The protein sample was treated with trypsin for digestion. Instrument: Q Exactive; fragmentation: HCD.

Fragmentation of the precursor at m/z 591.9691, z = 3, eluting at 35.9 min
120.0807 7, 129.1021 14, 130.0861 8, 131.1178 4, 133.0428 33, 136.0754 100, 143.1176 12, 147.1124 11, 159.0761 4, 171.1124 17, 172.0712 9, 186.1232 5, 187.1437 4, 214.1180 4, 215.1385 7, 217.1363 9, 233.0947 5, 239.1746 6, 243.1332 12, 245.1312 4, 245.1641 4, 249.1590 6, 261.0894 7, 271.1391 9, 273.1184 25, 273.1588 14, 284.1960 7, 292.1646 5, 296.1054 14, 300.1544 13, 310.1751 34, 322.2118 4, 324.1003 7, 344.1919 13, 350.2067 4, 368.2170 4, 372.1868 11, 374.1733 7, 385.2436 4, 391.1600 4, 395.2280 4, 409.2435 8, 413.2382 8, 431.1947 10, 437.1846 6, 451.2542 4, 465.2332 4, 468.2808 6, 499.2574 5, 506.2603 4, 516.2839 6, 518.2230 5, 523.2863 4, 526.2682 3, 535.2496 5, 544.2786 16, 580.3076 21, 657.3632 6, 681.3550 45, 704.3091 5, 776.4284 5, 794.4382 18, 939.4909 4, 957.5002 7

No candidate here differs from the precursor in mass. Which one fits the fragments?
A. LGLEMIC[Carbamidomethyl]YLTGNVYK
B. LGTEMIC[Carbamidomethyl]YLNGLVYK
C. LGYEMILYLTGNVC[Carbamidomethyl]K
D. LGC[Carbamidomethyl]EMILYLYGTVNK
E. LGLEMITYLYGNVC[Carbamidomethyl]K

Best fit: A

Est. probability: 0.99
Assignments:
147.11: y1
310.18: y2
409.24: y3
523.29: y4
580.31: y5
681.36: y6
794.44: y7
957.50: y8
171.11: b2
284.20: b3
413.24: b4
544.28: b5
657.36: b6
129.10: y1-H2O
130.09: y1-NH3
292.16: y2-H2O
506.26: y4-NH3
776.43: y7-H2O
939.49: y8-H2O
395.23: b4-H2O
526.27: b5-H2O
143.12: a2
385.24: a4
516.28: a5
159.08: internal-TG
172.07: internal-GN
186.12: internal-NV-CO
187.14: internal-LT-CO
214.12: internal-NV
215.14: internal-LT
217.14: internal-MI-CO
233.09: internal-EM-CO
243.13: internal-LE
245.13: internal-MI
261.09: internal-EM
271.14: internal-GNV
273.12: internal-TGN
296.11: internal-C[Carbamidomethyl]Y-CO
300.15: internal-GLE
324.10: internal-C[Carbamidomethyl]Y
372.19: internal-TGNV
374.17: internal-LEM
431.19: internal-GLEM
437.18: internal-IC[Carbamidomethyl]Y
133.04: imm. C(cam)
136.08: imm. Y